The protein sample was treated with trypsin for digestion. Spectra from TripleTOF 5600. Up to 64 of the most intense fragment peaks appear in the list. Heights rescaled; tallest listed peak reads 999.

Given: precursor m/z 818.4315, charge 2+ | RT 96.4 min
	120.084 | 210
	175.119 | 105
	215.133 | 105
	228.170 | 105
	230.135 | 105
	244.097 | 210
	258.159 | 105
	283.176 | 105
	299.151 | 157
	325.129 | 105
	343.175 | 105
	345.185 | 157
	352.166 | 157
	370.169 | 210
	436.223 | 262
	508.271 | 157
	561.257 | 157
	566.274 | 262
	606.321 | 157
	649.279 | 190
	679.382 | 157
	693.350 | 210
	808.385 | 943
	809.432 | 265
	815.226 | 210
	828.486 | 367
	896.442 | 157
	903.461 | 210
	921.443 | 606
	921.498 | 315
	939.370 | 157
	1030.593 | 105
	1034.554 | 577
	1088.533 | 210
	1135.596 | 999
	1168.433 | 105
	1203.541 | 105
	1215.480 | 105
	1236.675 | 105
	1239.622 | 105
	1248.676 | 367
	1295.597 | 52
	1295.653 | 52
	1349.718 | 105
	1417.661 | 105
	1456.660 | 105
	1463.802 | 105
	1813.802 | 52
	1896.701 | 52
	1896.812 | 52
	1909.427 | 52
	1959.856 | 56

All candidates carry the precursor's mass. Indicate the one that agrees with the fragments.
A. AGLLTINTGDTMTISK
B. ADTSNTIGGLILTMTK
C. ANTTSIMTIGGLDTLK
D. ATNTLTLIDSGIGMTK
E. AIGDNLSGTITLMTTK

ATNTLTLIDSGIGMTK, listed as D.

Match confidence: very strong
Peak identities: 370.169 b4-H2O, 436.223 y4, 606.321 y6, 693.350 y7, 808.385 y8, 809.432 precursor-H2O++, 828.486 b8, 903.461 y9-H2O, 1034.554 y10, 1135.596 y11, 1248.676 y12, 1349.718 y13, 1463.802 y14